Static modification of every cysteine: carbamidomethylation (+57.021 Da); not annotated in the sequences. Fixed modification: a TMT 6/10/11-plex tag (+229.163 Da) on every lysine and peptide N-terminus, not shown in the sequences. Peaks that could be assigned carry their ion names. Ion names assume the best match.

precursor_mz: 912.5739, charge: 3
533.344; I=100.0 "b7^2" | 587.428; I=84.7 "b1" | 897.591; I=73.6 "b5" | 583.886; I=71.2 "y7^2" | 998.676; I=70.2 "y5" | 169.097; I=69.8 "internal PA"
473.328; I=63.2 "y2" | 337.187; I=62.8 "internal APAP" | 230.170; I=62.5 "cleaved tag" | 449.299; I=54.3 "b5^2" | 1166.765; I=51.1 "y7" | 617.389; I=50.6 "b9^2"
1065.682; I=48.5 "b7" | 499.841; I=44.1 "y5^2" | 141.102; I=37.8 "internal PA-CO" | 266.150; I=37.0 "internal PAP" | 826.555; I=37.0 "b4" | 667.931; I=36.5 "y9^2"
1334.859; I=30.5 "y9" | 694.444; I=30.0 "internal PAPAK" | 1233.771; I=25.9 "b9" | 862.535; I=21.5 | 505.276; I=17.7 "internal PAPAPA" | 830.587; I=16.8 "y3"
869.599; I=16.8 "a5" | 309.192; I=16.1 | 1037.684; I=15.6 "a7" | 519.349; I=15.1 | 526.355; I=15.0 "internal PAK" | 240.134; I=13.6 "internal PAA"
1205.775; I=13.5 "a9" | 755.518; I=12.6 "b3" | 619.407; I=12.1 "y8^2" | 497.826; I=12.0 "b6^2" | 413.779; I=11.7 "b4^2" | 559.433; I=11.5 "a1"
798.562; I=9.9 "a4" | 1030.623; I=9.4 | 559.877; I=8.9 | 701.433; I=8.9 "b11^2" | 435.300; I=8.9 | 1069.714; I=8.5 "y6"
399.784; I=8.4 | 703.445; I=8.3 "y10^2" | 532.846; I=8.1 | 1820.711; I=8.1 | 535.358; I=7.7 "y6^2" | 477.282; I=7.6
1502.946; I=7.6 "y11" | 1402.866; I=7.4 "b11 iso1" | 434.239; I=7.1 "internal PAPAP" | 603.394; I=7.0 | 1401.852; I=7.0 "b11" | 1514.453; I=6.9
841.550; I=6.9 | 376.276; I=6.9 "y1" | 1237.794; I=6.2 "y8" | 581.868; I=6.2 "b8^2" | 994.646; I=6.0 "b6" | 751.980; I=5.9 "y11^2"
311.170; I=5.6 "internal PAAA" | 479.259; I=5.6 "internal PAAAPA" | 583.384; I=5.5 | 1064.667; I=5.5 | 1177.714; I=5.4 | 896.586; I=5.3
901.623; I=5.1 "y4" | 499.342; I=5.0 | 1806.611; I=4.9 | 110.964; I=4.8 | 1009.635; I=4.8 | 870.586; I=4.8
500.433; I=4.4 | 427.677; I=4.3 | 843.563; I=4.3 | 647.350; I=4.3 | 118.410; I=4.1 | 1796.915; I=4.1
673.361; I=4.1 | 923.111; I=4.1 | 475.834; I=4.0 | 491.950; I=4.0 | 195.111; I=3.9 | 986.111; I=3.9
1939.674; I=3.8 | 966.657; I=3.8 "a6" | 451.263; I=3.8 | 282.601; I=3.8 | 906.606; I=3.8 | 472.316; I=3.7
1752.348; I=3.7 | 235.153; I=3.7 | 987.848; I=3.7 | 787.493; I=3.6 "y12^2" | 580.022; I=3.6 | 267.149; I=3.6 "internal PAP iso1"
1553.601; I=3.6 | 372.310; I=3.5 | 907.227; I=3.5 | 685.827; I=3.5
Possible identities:
  KPAAAPAPAPAPAPAPAKPK, 99%
Modifications: only the fixed ones; Monoisotopic mass: 2734.7033 Da; Share of listed intensity explained: 84%; Backbone bonds with an ion: 18 of 19; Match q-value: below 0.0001; Protein match: Myosin light chain 1/3, skeletal muscle isoform (Myl1, P05977)

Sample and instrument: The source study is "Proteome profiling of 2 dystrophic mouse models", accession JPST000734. The sample derives from Mus musculus. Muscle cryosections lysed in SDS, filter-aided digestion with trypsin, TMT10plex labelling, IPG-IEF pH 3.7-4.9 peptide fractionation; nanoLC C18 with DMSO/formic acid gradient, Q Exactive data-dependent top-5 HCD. The enzyme used for digestion was trypsin. Fragment spectra were generated by HCD and measured on Q Exactive.